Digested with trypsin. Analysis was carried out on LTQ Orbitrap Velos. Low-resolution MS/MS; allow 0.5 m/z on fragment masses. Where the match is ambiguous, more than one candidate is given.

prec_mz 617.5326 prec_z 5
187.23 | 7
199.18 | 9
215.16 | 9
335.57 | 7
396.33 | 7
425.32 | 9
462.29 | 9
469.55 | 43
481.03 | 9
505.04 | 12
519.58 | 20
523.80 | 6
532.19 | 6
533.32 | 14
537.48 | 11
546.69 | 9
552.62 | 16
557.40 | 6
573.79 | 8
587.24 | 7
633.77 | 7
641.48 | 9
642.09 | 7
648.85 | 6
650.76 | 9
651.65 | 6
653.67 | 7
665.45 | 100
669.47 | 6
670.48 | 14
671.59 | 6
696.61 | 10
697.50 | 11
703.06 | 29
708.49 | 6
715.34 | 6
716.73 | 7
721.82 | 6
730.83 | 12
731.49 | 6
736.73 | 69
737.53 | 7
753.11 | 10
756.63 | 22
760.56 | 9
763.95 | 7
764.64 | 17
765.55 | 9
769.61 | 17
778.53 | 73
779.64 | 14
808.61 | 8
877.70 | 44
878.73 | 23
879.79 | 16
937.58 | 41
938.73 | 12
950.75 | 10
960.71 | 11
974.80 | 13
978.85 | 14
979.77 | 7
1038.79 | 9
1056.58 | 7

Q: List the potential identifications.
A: LLSHTLLVTLAC(cam)HLPNDFTPAVHASLDK - 99%

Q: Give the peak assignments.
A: 199.18 (a2) | 462.29 (y4) | 469.55 (y9^2) | 505.04 (y14^3) | 533.32 (y5) | 546.69 (b10^2) | 552.62 (b5) | 665.45 (b6 or y18^3) | 670.48 (y6) | 671.59 (y6+i) | 703.06 (y19^3) | 736.73 (y20^3) | 756.63 (y14^2) | 760.56 (b7-18) | 769.61 (y7) | 778.53 (b7) | 779.64 (b7+i) | 877.70 (b8) | 878.73 (b8+i) | 937.58 (y9) | 938.73 (y9+i) | 960.71 (b9-18) | 978.85 (b9) | 979.77 (b9+i) | 1038.79 (y10)

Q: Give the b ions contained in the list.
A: b5, b7, b8, b9 and b10.